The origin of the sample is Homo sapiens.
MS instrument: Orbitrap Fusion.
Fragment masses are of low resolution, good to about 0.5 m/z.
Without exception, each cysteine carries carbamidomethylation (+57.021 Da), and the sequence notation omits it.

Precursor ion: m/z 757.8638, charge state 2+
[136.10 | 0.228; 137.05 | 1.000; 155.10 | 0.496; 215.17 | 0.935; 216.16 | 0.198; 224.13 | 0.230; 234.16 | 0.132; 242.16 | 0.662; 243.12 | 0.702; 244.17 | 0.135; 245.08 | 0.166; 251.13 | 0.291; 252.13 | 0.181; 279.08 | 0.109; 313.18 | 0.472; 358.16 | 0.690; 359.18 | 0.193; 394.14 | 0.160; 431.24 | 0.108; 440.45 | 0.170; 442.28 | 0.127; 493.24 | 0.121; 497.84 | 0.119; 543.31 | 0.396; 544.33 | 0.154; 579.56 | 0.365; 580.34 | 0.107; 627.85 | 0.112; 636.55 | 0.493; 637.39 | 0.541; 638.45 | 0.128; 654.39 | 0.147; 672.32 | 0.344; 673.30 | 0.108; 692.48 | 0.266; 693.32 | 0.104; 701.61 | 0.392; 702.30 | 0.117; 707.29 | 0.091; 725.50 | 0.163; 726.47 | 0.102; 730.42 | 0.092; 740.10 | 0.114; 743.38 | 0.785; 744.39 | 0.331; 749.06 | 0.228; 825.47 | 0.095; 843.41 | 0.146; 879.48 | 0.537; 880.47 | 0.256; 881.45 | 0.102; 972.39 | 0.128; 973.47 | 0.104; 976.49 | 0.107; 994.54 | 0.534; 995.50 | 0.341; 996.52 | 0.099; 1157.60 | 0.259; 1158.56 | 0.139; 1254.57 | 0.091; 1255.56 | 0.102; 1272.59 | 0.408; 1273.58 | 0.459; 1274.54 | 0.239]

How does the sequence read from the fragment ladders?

Converting the precursor at m/z 757.8638 (2+) to neutral mass gives 1513.713 Da.

From a start of water plus a proton (19.018), the y ions read from the C-terminal end:
y ion 155.10: +136.08 = an open gap
y ion 242.16: +87.06 = S
y ion 313.18: +71.02 = A
y ion 442.28: +129.10 = E
y ion 543.31: +101.03 = T
y ion 672.32: +129.01 = E
y ion 743.38: +71.06 = A
y ion 879.48: +136.10 = an open gap
y ion 994.54: +115.06 = D
y ion 1157.60: +163.06 = Y
y ion 1272.59: +114.99 = D
Going from the last y ion to the whole peptide (MH+): 242.13 = possibly E + L/I, or K/Q + N (order not shown)

b series, N-terminal residue first, counted from a proton (1.007):
b2 243.12: +242.11 = possibly E + L/I, or K/Q + N (order not shown)
b3 358.16: +115.04 = D
b ion 843.41: +485.25 = an open gap
b ion 972.39: +128.98 = E
b ion 1273.58: +301.19 = possibly D + W (order not shown)
Gap from the last b ion to MH+ - H2O: 223.13 = an open gap

Combined: <242.11>DYD<136.10>AETEAS<136.08>. These steps give only the mass of each gap.

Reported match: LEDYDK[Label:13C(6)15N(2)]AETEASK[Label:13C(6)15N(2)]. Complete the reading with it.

Gap 242.11 -> LE (242.127)
Gap 136.10 -> K[Label:13C(6)15N(2)] (136.109)
Gap 136.08 -> K[Label:13C(6)15N(2)] (136.109)
Whole peptide: calculated 1513.712 Da, measured 1513.713.

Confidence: 0.99
Explained peaks:
imm Y	136.10
y1-H2O	137.05
y1	155.10
a2	215.17
y2-H2O	224.13
y2	242.16
b2	243.12
y3	313.18
b3	358.16
b3 isotope	359.18
y8++	440.45
y4	442.28
a4	493.24
y9++	497.84
y5	543.31
y5 isotope	544.33
y10++	579.56
y6	672.32
y6 isotope	673.30
y12-H2O++	692.48
y12++	701.61
y7	743.38
y7 isotope	744.39
p-H2O++	749.06
b7-H2O	825.47
b7	843.41
y8	879.48
y8 isotope	880.47
b8	972.39
y9-H2O	976.49
y9	994.54
y9 isotope	995.50
y10	1157.60
y10 isotope	1158.56
y11-H2O	1254.57
b11-H2O or y11-NH3	1255.56
y11	1272.59
b11	1273.58
b11 isotope	1274.54